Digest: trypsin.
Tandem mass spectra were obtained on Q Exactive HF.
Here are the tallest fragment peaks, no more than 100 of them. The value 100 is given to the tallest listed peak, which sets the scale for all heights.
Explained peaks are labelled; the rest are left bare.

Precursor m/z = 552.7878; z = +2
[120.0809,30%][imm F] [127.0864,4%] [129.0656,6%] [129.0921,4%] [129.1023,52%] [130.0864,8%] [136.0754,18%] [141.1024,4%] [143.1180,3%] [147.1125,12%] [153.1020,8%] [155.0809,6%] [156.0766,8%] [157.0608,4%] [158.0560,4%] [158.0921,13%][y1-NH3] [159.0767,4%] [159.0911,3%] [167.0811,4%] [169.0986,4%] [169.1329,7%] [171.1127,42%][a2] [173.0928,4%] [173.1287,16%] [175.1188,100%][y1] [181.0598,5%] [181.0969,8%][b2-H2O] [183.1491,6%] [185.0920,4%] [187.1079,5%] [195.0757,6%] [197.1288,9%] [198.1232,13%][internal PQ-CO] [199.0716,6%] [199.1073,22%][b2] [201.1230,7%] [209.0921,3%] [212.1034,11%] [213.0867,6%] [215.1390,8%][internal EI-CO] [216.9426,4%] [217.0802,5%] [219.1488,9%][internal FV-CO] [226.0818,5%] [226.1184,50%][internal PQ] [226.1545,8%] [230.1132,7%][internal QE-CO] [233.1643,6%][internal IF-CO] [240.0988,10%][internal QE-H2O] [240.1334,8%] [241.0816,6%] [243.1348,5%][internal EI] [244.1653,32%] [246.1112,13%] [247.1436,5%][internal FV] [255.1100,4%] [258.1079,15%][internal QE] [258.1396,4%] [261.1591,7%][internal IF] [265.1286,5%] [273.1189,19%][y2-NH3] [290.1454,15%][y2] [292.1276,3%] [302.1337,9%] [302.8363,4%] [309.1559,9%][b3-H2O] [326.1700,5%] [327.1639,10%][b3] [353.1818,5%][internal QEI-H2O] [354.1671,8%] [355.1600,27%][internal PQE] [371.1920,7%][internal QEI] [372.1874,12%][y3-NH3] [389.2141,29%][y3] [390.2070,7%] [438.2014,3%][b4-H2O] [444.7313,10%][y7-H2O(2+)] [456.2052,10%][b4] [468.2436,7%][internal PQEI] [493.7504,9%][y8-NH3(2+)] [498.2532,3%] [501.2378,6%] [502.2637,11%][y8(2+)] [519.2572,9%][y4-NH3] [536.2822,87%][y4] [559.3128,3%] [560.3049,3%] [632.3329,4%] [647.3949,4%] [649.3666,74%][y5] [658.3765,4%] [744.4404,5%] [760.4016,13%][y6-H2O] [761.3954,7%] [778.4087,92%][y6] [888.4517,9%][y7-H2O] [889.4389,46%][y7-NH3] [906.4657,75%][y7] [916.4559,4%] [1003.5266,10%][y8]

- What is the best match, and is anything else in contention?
  TPQEIFVDR, probability 99%

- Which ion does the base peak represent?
  The ion y1 gives the peak at m/z 175.1188; it corresponds to the last residue (R), charge 1+.